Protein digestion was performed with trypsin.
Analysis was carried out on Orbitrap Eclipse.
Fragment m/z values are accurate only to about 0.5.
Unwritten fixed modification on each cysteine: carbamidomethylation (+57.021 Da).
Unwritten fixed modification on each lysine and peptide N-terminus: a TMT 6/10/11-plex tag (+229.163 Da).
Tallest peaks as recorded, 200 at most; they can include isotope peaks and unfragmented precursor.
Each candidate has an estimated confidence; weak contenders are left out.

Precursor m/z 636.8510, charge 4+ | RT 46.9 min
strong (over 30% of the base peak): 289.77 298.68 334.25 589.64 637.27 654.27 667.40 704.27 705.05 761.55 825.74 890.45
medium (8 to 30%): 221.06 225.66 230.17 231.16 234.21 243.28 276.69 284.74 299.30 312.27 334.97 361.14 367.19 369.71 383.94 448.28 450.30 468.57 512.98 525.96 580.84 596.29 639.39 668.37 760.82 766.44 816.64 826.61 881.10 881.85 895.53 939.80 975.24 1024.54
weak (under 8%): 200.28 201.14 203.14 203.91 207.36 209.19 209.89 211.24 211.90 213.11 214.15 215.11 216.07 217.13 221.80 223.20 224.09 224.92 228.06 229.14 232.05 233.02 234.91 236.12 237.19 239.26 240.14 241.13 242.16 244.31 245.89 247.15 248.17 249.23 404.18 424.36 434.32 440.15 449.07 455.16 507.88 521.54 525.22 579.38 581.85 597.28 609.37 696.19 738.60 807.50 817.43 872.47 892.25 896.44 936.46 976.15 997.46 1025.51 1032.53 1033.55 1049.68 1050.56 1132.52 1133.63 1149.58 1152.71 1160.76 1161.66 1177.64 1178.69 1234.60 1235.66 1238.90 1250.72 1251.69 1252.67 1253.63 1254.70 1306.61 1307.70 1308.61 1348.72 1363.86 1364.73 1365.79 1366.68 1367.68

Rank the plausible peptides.
HTQAVEELTEQLEQFKR
Reliability: 0.99

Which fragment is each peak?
[(298.68, "b3(2+)"), (334.25, "b4(2+)"), (367.19, "b1"), (383.94, "b5(2+)"), (448.28, "b6(2+)"), (450.30, "b2-H2O"), (512.98, "b7(2+)"), (579.38, "b3-NH3"), (589.64, "y7(2+)"), (596.29, "b3"), (597.28, "b3 iso1"), (639.39, "a4"), (654.27, "y8(2+)"), (667.40, "b4"), (668.37, "b4 iso1"), (704.27, "y9(2+)"), (760.82, "y10(2+)"), (766.44, "b5"), (807.50, "y4"), (816.64, "y11-H2O(2+)"), (825.74, "y11(2+)"), (881.10, "y12-H2O(2+)"), (890.45, "y12(2+)"), (895.53, "b6"), (896.44, "b6 iso1"), (936.46, "y5"), (939.80, "y13(2+)"), (975.24, "y14(2+)"), (1024.54, "b7"), (1025.51, "b7 iso1"), (1049.68, "y6"), (1177.64, "y7")]

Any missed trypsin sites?
Yes, 1: after K16.

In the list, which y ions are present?
y4, y5, y6, y7, y8, y9, y10, y11, y12, y13 and y14.